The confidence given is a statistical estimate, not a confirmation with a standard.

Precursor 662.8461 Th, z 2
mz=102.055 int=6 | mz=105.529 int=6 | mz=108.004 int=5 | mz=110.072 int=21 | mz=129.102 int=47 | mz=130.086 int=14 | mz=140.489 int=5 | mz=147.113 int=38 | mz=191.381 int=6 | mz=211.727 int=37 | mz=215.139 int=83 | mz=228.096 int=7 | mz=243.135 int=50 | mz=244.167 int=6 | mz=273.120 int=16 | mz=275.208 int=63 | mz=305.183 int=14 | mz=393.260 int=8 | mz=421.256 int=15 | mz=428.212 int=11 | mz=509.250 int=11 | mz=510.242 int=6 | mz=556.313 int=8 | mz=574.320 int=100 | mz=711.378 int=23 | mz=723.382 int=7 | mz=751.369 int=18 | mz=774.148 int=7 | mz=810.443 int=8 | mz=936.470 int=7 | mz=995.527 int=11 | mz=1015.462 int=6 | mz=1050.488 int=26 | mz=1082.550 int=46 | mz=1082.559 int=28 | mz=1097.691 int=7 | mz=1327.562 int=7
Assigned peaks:
  574.320 y5
  215.139 a2
  275.208 y2
  243.135 b2
  129.102 y1-H2O
  147.113 y1
  1082.559 y10
  1050.488 b10
  711.378 y6
  110.072 imm(H)
  751.369 b7
  273.120 int(SGQ)
  130.086 y1-NH3
  995.527 y9
  428.212 int(PSDK)
  810.443 y7
  556.313 y5-H2O
  723.382 a7
  102.055 imm(E)
Rank 1: LESGQVHPSDKK
Match probability: 99%
Alternative assignments: nothing close
Modified residues: none
Matched intensity: 74%
Bond coverage: 7 of 11
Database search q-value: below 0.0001
Observed mass: 1323.678 Da
Order taken from the database: L1-E2, G4-Q5, P8-D10

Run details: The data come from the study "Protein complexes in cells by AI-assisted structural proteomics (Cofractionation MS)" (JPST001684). Species sampled: Bacillus subtilis subsp. subtilis str. 168. Sample details: strain: 168. Cleavage enzyme: trypsin. What were the spectra measured on? Q Exactive.